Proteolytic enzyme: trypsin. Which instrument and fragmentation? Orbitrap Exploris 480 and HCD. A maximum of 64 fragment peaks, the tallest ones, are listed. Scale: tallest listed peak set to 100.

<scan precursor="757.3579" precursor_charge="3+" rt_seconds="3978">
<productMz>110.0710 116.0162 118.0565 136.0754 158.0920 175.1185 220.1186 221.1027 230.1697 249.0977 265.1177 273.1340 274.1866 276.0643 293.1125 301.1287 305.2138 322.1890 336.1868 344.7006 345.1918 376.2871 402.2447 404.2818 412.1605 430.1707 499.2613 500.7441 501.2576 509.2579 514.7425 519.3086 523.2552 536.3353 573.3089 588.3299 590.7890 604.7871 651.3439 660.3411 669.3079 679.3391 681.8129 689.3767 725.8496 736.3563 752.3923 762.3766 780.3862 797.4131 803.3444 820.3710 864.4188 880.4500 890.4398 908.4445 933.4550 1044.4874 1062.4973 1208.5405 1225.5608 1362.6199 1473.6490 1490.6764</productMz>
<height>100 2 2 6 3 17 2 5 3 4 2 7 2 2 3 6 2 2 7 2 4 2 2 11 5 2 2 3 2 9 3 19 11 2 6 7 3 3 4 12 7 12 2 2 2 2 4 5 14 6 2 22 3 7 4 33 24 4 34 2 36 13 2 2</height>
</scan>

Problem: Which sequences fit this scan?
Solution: [TMTpro]-VDC[Carbamidomethyl]TQHYELC[Carbamidomethyl]SGNQVR (prob. 0.99)

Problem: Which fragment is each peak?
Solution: y1 175.1185 | y2 274.1866 | y3 402.2447 | y5 573.3089 | y6 660.3411 | y7 820.3710 | y8 933.4550 | y9 1062.4973 | y10 1225.5608 | y11 1362.6199 | y11^2 681.8129 | y12 1490.6764 | b1 404.2818 | b2 519.3086 | b3 679.3391 | b4 780.3862 | b5 908.4445 | b6^2 523.2552 | b7^2 604.7871 | b8^2 669.3079 | b9^2 725.8496 | y1-17 158.0920 | y4-17 499.2613 | y7-17 803.3444 | y9-18 1044.4874 | y10-17 1208.5405 | y12-17 1473.6490 | b4-18 762.3766 | b5-18 890.4398 | b6-17^2 514.7425 | a1 376.2871 | a3 651.3439 | a4 752.3923 | a5 880.4500 | int. YE-28 265.1177 | int. HY-28 273.1340 | int. DC[Carbamidomethyl] 276.0643 | int. YE 293.1125 | int. HY 301.1287 | int. HYE-18 412.1605 | int. HYE 430.1707 | imm(H) 110.0710 | imm(Y) 136.0754 | tag ion 305.2138

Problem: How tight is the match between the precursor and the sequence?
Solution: A theoretical m/z of 757.3586 puts the error at -1.0 ppm.

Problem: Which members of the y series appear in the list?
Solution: y1, y2, y3, y5, y6, y7, y8, y9, y10, y11 and y12.

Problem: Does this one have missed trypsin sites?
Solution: It has none.